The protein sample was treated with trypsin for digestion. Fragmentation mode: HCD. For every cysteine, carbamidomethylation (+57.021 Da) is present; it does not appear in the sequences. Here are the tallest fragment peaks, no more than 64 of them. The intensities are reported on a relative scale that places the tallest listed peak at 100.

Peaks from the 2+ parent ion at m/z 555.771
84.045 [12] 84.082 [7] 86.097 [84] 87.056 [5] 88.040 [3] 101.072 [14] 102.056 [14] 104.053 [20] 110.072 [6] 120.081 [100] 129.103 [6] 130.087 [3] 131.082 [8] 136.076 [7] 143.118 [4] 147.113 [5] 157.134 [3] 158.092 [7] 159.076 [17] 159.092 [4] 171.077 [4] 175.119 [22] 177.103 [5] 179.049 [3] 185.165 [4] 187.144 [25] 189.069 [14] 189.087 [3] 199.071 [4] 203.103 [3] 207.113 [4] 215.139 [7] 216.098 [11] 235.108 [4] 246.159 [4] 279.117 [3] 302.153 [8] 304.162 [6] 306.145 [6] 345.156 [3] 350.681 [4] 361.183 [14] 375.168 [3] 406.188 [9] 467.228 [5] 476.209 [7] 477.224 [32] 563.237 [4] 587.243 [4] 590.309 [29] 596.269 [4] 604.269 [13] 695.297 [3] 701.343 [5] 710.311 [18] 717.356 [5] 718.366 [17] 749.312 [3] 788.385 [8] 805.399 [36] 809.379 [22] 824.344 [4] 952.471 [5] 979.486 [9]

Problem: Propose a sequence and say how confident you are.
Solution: TGFSQLACAR
Estimated confidence: 0.99
Also possible: none close

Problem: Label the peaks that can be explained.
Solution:
84.045: imm. Q-NH3
86.097: imm. L/I
101.072: imm. Q
120.081: imm. F
131.082: a2
158.092: y1-NH3
159.076: b2
175.119: y1
207.113: int FS-CO
216.098: int SQ
235.108: int FS
246.159: y2
306.145: b3
375.168: b4-H2O
406.188: y3
477.224: y4
590.309: y5
701.343: y6-NH3
718.366: y6
805.399: y7
952.471: y8

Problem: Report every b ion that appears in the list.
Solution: b2 and b3.